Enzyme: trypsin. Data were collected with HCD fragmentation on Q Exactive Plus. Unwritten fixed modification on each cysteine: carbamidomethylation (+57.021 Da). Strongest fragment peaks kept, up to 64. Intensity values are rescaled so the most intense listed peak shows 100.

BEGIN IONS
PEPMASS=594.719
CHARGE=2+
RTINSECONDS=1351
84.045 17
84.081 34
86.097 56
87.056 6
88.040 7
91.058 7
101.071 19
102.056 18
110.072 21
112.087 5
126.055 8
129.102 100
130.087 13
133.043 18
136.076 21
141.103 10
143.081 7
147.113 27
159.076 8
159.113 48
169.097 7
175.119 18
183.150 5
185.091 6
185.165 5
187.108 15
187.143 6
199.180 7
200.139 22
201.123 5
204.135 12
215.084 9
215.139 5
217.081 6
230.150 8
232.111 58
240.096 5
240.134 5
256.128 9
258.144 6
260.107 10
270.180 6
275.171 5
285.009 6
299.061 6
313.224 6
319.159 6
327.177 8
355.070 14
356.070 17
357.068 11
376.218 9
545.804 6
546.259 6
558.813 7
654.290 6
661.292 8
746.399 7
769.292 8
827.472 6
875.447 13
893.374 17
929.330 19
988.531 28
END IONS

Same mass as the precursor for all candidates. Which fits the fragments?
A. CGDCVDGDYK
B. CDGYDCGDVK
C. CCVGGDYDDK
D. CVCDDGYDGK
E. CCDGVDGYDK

Pick D, CVCDDGYDGK. Per candidate, the matched b and y ions number 1 for A, 1 for B, 2 for C, 6 for D and 1 for E.

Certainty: 99%
Peak identities: 129.102 y1-H2O | 232.111 a2 | 84.081 Imm-K-NH3 | 147.113 y1 | 136.076 Imm-Y | 929.330 y8 | 133.043 a1 | 187.108 y2-NH3 | 130.087 y1-NH3 | 204.135 y2 | 260.107 b2 | 769.292 y7 | 88.040 Imm-D | 319.159 y3
Likely interfering peptide: AKLEEQITQK (2+, m/z 594.34): 200.139 b2 | 275.171 y2 | 313.224 b3 | 376.218 y3 | 875.447 y7 | 988.531 y8